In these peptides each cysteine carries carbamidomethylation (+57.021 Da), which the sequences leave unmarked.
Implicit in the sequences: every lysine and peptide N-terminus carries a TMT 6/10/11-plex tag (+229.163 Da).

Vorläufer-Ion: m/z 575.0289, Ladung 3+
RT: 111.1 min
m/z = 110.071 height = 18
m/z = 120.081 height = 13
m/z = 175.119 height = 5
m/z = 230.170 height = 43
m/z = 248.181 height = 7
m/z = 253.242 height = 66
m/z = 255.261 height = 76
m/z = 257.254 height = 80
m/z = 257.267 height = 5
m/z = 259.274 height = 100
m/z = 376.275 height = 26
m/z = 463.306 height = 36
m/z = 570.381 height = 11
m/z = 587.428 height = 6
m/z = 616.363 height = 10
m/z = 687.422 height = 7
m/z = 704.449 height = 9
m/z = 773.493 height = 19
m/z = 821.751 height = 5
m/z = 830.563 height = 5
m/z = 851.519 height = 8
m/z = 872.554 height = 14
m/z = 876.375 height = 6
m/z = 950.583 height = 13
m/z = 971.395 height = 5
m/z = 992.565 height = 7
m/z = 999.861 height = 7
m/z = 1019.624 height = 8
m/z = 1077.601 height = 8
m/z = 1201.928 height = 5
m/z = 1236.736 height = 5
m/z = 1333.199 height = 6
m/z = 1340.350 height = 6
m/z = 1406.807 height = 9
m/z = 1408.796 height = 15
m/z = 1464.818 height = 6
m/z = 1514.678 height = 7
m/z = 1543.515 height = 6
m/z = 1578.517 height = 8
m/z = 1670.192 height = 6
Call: KADVFQLSK (prob. 99%)
Chemical formula: C71[13C]12H138N15[15N]3O20; Calculated mass: 1722.0648 Da; Mass error: +0.0 ppm; Bond coverage: 6 of 8; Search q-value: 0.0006; Organism: Mytilus galloprovincialis; Order not shown by the fragments: A2-D3, Q6-L7
Labelled peaks:
m/z = 110.071 height = 18 assignment = unknown
m/z = 120.081 height = 13 assignment = imm F
m/z = 175.119 height = 5 assignment = unknown
m/z = 230.170 height = 43 assignment = cleaved tag
m/z = 248.181 height = 7 assignment = unknown
m/z = 253.242 height = 66 assignment = unknown
m/z = 255.261 height = 76 assignment = unknown
m/z = 257.254 height = 80 assignment = unknown
m/z = 257.267 height = 5 assignment = unknown
m/z = 259.274 height = 100 assignment = unknown
m/z = 376.275 height = 26 assignment = y1
m/z = 463.306 height = 36 assignment = y2
m/z = 570.381 height = 11 assignment = unknown
m/z = 587.428 height = 6 assignment = b1
m/z = 616.363 height = 10 assignment = unknown
m/z = 687.422 height = 7 assignment = y4-NH3
m/z = 704.449 height = 9 assignment = y4
m/z = 773.493 height = 19 assignment = b3
m/z = 821.751 height = 5 assignment = unknown
m/z = 830.563 height = 5 assignment = unknown
m/z = 851.519 height = 8 assignment = y5
m/z = 872.554 height = 14 assignment = b4
m/z = 876.375 height = 6 assignment = unknown
m/z = 950.583 height = 13 assignment = y6
m/z = 971.395 height = 5 assignment = unknown
m/z = 992.565 height = 7 assignment = unknown
m/z = 999.861 height = 7 assignment = unknown
m/z = 1019.624 height = 8 assignment = b5
m/z = 1077.601 height = 8 assignment = unknown
m/z = 1201.928 height = 5 assignment = unknown
m/z = 1236.736 height = 5 assignment = unknown
m/z = 1333.199 height = 6 assignment = unknown
m/z = 1340.350 height = 6 assignment = unknown
m/z = 1406.807 height = 9 assignment = unknown
m/z = 1408.796 height = 15 assignment = unknown
m/z = 1464.818 height = 6 assignment = unknown
m/z = 1514.678 height = 7 assignment = unknown
m/z = 1543.515 height = 6 assignment = unknown
m/z = 1578.517 height = 8 assignment = unknown
m/z = 1670.192 height = 6 assignment = unknown

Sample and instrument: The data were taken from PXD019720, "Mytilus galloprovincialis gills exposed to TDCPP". Organism: Mytilus galloprovincialis. Conditions of this sample: run type: fraction series; material: gills; mixed conditions: control, solvent control (acetone) and TDCPP 10 µg/L at 7 and 28 days; extract: high pH reversed-phase peptide fraction; fraction: fraction 7. Protease for the digest: trypsin. What were the spectra measured on? LTQ Orbitrap Elite.